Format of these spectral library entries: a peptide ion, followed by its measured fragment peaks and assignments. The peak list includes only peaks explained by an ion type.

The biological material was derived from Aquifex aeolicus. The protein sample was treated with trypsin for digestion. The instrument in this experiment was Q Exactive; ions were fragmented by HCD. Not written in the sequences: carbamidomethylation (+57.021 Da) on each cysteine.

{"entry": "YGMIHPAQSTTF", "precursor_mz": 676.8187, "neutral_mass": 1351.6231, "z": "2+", "msms": [[602.275,100,"b5"],[267.134,94,"y2"],[166.086,86,"y1"],[898.422,47,"b8"],[574.280,45,"a5"],[1068.490,42,"b10-H2O"],[985.454,33,"b9"],[352.132,27,"b3"],[585.272,25,"b11-H2O++"],[297.155,24,"internal PAQ"],[221.092,23,"b2"],[1086.502,22,"b10"],[249.123,21,"y2-H2O"],[967.444,19,"b9-H2O"],[770.364,18,"b7"],[185.092,18,"internal TT-H2O"],[1169.540,16,"b11-H2O"],[449.716,16,"b8++"],[203.102,14,"internal TT"],[870.414,12,"y8-H2O"],[751.360,12,"y7"],[437.221,9,"a4"],[484.227,8,"b9-H2O++"],[1187.548,8,"b11"],[235.119,8,"internal HP"],[175.108,8,"internal TT-CO"],[1058.509,8,"a10"],[193.097,8,"a2"],[384.188,8,"internal PAQS"],[439.212,8,"internal GMIH"],[888.416,7,"y8"],[1189.563,7,"y11"],[534.749,7,"b10-H2O++"],[699.331,7,"b6"],[465.216,7,"b4"]]}
Conf.: firm, 99%

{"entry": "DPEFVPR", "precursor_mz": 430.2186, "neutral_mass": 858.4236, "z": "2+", "msms": [[518.310,100,"y4"],[647.352,57,"y5"],[272.172,43,"y2"],[185.092,39,"a2"],[175.119,38,"y1"],[372.706,27,"y6++"],[371.240,23,"y3"],[213.087,19,"b2"],[629.340,18,"y5-H2O"],[255.146,17,"y2-NH3"],[342.129,16,"b3"],[195.076,9,"b2-H2O"]]}
Conf.: firm, 99%

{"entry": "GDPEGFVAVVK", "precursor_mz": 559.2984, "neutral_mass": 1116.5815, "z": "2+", "msms": [[473.273,100,"y9++"],[719.444,62,"y7"],[848.487,40,"y8"],[227.102,28,"internal PE"],[199.108,27,"internal PE-CO"],[246.181,20,"y2"],[601.299,14,"internal PEGFVA"],[945.540,13,"y9"],[416.286,9,"y4"],[464.268,8,"y9-H2O++"],[515.356,7,"y5"],[284.124,7,"internal PEG"],[662.427,6,"y6"],[173.056,6,"b2"],[530.263,6,"internal PEGFV"],[431.194,5,"internal PEGF"],[345.249,5,"y3"],[830.477,3,"y8-H2O"],[304.165,3,"internal GFV"],[270.108,3,"b3"],[171.113,3,"internal VA"],[270.180,2,"internal VAV"],[399.151,2,"b4"],[228.170,2,"y2-H2O"]]}
Conf.: firm, 99%